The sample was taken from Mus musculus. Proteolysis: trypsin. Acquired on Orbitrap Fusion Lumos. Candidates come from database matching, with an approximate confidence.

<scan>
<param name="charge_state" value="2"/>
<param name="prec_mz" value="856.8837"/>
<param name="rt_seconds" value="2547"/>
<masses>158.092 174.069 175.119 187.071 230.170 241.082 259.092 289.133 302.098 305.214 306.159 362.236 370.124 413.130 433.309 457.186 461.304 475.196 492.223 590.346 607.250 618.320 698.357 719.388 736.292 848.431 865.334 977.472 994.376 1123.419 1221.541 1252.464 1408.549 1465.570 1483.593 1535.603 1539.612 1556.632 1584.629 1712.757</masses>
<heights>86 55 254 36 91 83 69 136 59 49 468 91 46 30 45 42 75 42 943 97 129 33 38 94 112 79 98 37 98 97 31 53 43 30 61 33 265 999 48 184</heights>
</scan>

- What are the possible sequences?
  1. (tmtpro)-GVEEEEEDGEMR: firm

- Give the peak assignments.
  [(158.092, "y1-NH3"), (175.119, "y1"), (187.071, "internal GE"), (241.082, "internal EE-H2O"), (259.092, "internal EE"), (289.133, "y2-NH3"), (302.098, "internal EDG"), (305.214, "whole tag"), (306.159, "y2"), (362.236, "b1"), (433.309, "a2"), (461.304, "b2"), (475.196, "y4-NH3"), (492.223, "y4"), (590.346, "b3"), (607.250, "y5"), (719.388, "b4"), (736.292, "y6"), (848.431, "b5"), (865.334, "y7"), (977.472, "b6"), (994.376, "y8"), (1123.419, "y9"), (1221.541, "b8"), (1252.464, "y10"), (1712.757, "precursor")]

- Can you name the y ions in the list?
  y1, y2, y4, y5, y6, y7, y8, y9 and y10.

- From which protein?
  Small nuclear ribonucleoprotein F (Snrpf, P62307), residues 74 to 85.

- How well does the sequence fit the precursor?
  The expected m/z is 856.8839, making the error -0.2 ppm.

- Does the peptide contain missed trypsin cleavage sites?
  No site was missed.